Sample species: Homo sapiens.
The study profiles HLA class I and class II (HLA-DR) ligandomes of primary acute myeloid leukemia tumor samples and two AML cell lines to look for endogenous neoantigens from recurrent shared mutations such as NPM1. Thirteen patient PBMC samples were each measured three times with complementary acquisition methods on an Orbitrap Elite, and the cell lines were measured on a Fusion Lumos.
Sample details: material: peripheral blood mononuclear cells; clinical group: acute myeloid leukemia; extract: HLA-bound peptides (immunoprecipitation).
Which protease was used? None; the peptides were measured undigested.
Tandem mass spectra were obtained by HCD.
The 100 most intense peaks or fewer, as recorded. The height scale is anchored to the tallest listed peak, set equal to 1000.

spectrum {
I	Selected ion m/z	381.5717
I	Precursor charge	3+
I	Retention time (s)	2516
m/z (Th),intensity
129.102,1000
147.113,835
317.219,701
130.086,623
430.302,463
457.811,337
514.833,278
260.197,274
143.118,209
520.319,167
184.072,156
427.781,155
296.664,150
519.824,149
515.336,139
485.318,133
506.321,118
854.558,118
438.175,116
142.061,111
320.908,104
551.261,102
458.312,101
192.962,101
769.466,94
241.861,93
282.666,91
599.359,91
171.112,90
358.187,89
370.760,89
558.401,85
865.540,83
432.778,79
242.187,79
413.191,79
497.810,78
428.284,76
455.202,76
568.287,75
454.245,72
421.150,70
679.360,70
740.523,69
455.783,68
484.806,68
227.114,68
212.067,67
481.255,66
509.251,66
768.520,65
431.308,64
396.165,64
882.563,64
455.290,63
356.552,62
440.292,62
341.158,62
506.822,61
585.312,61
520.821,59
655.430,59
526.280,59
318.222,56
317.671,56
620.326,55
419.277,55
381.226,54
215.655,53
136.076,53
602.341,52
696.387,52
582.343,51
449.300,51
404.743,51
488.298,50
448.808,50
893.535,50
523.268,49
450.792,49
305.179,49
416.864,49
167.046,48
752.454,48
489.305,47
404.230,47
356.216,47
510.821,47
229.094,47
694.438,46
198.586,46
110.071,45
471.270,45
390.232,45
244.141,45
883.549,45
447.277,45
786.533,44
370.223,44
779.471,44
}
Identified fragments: 129.10 is y1-H2O, 130.09 is y1-NH3, 147.11 is y1, 212.07 is b2-NH3, 215.66 is y4++, 229.09 is b2, 242.19 is y2-H2O, 260.20 is y2, 317.22 is y3, 318.22 is y3 13C, 358.19 is int(NSR), 404.74 is b7-H2O++, 430.30 is y4, 431.31 is y4 13C, 448.81 is y8-H2O++, 449.30 is y8-NH3++, 455.20 is b4-NH3, 457.81 is y8++, 458.31 is y8++ 13C, 471.27 is int(NSRI), 485.32 is int(SRIK), 506.32 is y9-NH3++, 506.82 is y9-NH3++ 13C, 514.83 is y9++, 515.34 is y9++ 13C, 558.40 is y5, 568.29 is b5-NH3, 585.31 is b5, 696.39 is b6-NH3
Match: NNSRIKLGLK
Reliability: 0.50
Close rivals: NNSRIKLGIK - 0.50
I/L variants: identical fragment masses.